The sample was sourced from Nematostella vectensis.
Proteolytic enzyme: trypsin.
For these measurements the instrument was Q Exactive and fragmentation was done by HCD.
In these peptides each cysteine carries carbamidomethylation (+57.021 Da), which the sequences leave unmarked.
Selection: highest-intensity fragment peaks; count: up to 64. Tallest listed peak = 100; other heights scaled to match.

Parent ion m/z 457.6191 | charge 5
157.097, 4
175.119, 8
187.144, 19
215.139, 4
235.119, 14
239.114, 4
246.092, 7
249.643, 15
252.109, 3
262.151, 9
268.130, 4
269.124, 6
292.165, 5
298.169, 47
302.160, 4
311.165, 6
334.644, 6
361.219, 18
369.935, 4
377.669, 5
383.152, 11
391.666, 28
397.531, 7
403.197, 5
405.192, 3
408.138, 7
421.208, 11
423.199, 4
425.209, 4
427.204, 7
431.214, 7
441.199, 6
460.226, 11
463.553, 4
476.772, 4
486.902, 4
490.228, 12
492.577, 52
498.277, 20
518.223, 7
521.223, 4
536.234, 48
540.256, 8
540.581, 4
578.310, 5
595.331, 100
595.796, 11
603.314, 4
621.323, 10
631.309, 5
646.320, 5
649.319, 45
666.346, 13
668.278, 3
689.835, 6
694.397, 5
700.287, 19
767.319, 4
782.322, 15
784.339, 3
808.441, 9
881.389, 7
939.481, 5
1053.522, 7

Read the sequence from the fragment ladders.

Neutral precursor mass: 2283.059 Da, from m/z 457.6191 at charge 5+.

We read the y series from the C-terminus, starting from water plus a proton (19.018):
y1 175.119: +156.101 = R
y2 262.151: +87.032 = S
y3 361.219: +99.068 = V
y4 498.277: +137.058 = H
y5 595.331: +97.054 = P
y6 694.397: +99.066 = V
y7 808.441: +114.044 = N
y8 939.481: +131.040 = M
y9 1053.522: +114.041 = N
Delta mass, final y ion to intact peptide (MH+): 1230.54 = a gap, not read here

The b series is read from the N-terminus and starts from a proton (1.007):
b2 292.165: +291.158 = maybe K + Y; order not shown
b3 421.208: +129.043 = E
b4 536.234: +115.026 = D
b5 649.319: +113.085 = L/I

From b 649.319, y 1053.522 and the neutral mass: 582.23 = a gap, not read here

From these steps alone: <gap 291.158>EDL<gap 582.23>NMNVPHVSR. L stands for leucine or isoleucine, which have the same mass.

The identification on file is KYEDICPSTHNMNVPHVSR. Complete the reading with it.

291.158 = KY (calculated 291.158)
582.23 = C(+57.02)PSTH (calculated 582.222)
Its calculated mass is 2283.052 Da, and the precursor gives 2283.059.

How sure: almost certain, 99%
Ions assigned:
m/z 175.119: y1
m/z 235.119: int(PH)
m/z 239.114: int(TH)
m/z 246.092: int(NM)
m/z 249.643: y4 2+
m/z 252.109: int(HN)
m/z 262.151: y2
m/z 292.165: b2
m/z 298.169: y5 2+
m/z 361.219: y3
m/z 383.152: int(HNM)
m/z 397.531: y10 3+
m/z 403.197: b3-H2O
m/z 408.138: int(YED)
m/z 421.208: b3
m/z 423.199: int(PSTH)
m/z 431.214: y11 3+
m/z 460.226: y12 3+
m/z 492.577: y13 3+
m/z 498.277: y4
m/z 518.223: b4-H2O
m/z 521.223: int(YEDI)
m/z 536.234: b4
m/z 578.310: y5-NH3
m/z 595.331: y5
m/z 595.796: y10 2+
m/z 621.323: a5
m/z 631.309: b5-H2O
m/z 646.320: y11 2+
m/z 649.319: b5
m/z 668.278: int(PSTHNM)
m/z 689.835: y12 2+
m/z 694.397: y6
m/z 808.441: y7
m/z 939.481: y8
m/z 1053.522: y9